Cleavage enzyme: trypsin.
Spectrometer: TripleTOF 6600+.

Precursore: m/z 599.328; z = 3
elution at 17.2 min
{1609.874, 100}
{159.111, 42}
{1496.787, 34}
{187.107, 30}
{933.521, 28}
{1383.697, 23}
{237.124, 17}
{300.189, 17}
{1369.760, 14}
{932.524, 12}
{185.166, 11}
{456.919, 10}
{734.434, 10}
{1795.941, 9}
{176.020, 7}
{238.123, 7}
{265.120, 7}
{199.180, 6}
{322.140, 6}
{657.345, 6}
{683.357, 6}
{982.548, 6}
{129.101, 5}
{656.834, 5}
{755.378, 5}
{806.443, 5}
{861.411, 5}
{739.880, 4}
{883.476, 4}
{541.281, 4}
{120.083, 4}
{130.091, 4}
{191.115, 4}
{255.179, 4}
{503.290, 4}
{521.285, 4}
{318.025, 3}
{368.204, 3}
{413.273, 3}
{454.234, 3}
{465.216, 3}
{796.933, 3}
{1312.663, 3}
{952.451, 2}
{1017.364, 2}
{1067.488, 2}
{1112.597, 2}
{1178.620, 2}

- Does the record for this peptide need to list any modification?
  No, nothing to report.

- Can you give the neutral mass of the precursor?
  1794.962 Da, which is the difference m/z − 1.00728 multiplied by 3.

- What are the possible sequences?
  1. SVLLANSEVKDHAWVK - 99%

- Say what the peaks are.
  503.290: y4+
755.378: y6+
883.476: y7+
982.548: y8+
1312.663: y11+
656.834: y11++
1383.697: y12+
1496.787: y13+
1609.874: y14+
187.107: b2+
300.189: b3+
413.273: b4+
129.101: y1-H2O+
683.357: y12-H2O++
739.880: y13-H2O++
796.933: y14-NH3++
159.111: a2+

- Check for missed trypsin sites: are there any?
  1, located after K10.

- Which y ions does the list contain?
  y4, y6, y7, y8, y11, y12, y13 and y14.

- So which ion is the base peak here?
  Ion y14+ is the peak at m/z 1609.874: the last 14 residues (LLANSEVKDHAWVK), charge 1+.

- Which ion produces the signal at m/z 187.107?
  The peak at m/z 187.107 is b2+: the first 2 residues (SV), charge 1+.